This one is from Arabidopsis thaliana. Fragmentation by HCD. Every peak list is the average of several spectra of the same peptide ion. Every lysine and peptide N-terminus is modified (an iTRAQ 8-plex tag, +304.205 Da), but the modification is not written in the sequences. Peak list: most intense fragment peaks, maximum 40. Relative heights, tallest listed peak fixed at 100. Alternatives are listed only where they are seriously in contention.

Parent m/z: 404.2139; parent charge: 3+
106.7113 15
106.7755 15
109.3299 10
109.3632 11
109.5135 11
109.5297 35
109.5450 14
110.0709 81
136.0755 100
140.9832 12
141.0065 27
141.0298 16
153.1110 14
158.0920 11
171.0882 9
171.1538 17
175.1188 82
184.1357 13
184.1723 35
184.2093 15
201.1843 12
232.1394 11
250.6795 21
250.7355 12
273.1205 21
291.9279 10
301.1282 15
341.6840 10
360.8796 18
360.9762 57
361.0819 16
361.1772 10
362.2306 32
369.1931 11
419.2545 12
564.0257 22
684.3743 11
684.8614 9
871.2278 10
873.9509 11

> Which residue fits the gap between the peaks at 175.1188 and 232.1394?
Measured gap 57.0206 versus residue mass 57.0215: a match to glycine (G).

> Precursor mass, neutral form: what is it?
1209.620 Da, where the mass equals 3 times (m/z − 1.00728).

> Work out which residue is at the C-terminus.
Arginine, R.

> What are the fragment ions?
175.1188	y1
232.1394	y2
369.1931	y3
362.2306	b1
419.2545	b2
158.0920	y1-NH3
110.0709	immonium H
136.0755	immonium Y

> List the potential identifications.
GGYPYHGR (99%)

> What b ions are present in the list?
b1 and b2.